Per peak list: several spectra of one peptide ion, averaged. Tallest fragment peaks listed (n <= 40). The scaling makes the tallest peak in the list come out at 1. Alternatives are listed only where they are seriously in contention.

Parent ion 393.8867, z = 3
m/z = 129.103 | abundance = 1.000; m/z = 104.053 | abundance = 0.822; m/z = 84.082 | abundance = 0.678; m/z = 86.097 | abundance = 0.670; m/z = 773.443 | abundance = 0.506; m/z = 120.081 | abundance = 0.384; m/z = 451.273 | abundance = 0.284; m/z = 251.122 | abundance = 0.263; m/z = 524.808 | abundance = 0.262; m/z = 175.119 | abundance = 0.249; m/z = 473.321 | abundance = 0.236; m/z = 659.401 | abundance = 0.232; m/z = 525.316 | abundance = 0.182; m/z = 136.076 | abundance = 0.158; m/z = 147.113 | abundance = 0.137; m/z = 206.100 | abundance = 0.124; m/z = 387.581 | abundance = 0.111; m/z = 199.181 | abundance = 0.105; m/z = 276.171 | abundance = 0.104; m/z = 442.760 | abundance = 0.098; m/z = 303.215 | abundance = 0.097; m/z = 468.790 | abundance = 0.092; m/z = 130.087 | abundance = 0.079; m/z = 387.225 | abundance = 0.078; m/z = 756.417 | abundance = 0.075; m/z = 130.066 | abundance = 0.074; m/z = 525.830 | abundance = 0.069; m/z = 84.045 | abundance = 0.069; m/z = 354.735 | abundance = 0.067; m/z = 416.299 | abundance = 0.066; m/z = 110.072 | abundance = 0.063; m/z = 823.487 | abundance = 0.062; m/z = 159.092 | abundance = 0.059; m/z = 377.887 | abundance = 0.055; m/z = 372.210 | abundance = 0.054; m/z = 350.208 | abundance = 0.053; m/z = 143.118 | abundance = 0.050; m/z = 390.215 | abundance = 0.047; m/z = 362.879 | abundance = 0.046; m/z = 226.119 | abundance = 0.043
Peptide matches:
- MFKNWGLKR	0.99
Modifications: none | Formula: C55H86N16O11S | Bond coverage: 8 of 8
Peak annotations:
m/z 104.053: M immonium
m/z 84.082: K-17 immonium
m/z 86.097: L/I immonium
m/z 773.443: y(6)
m/z 120.081: F immonium
m/z 451.273: y(7)^2
m/z 251.122: a(2)
m/z 524.808: y(8)^2
m/z 175.119: y(1)
m/z 473.321: y(4)
m/z 659.401: y(5)
m/z 525.316: y(8)^2+i
m/z 276.171: int. FK
m/z 442.760: y(7)-17^2
m/z 303.215: y(2)
m/z 387.225: y(6)^2
m/z 756.417: y(6)-17
m/z 416.299: y(3)
m/z 159.092: W immonium
m/z 350.208: y(8)^3
m/z 390.215: int. FKN

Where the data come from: The sample originates from Escherichia coli. The fragments were produced by HCD.